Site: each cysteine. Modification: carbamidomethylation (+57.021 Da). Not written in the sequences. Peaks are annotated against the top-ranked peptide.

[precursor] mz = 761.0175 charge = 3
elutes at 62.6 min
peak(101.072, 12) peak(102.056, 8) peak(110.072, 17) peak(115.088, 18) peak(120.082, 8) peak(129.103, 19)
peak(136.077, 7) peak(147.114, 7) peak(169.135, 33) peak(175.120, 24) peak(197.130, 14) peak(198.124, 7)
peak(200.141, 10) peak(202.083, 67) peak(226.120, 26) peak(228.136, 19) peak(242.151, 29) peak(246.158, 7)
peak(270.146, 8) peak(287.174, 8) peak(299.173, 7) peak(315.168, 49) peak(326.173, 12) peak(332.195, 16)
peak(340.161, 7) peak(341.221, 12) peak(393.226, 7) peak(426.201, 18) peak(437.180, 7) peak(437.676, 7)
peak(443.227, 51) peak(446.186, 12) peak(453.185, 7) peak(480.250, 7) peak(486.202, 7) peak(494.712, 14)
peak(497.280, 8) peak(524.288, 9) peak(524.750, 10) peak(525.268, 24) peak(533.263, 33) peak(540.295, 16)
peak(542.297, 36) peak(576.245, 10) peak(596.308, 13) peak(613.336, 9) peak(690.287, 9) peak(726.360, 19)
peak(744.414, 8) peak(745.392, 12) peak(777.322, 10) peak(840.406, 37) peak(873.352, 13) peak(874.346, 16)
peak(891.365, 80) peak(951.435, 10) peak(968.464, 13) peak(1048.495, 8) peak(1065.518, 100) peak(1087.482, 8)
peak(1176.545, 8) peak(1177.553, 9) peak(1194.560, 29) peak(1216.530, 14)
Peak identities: 175.120 -> y(1) +R, 246.158 -> y(2) +A, 393.226 -> y(3) +F, 540.295 -> y(4) +F, 726.360 -> y(6) +GE, 840.406 -> y(7) +N, 968.464 -> y(8) +Q, 1065.518 -> y(9) +P, 533.263 -> y(9) 2+, 1194.560 -> y(10) +E, 576.245 -> b(5), 690.287 -> b(6) +N, 777.322 -> b(7) +S, 891.365 -> b(8) +N, 446.186 -> b(8) 2+, 494.712 -> b(9) 2+ +P, 1087.482 -> b(10) +V, 1216.530 -> b(11) +E, 951.435 -> y(8)-NH3, 1048.495 -> y(9)-NH3, 524.750 -> y(9)-NH3 2+, 1176.545 -> y(10)-H2O, 873.352 -> b(8)-H2O, 874.346 -> b(8)-NH3, 437.180 -> b(8)-H2O 2+, 437.676 -> b(8)-NH3 2+, 486.202 -> b(9)-NH3 2+, 169.135 -> internal PV-CO, 197.130 -> internal PV, 198.124 -> internal PQ-CO, 202.083 -> internal NS, 226.120 -> internal PQ, 326.173 -> internal PVE, 340.161 -> internal PQN, 453.185 -> internal HNSN, 101.072 -> imm(Q), 102.056 -> imm(E), 110.072 -> imm(H), 120.082 -> imm(F), 136.077 -> imm(Y), 1177.553 -> y(10)-H2O iso1
Match: SSTYHNSNPVEPQNGEFFAR (99%)
Mods: none | Source protein: Mitochondrial 37S ribosomal protein YMR31 (CAALFM_C502190CA, A0A1D8PND4)

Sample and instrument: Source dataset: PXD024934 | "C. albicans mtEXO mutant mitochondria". Derived from Candida albicans. Experimental condition: material: isolated mitochondria; extract: FASP trypsin digest. Protease used: trypsin. MS instrument: LTQ Orbitrap Elite | fragmentation: HCD.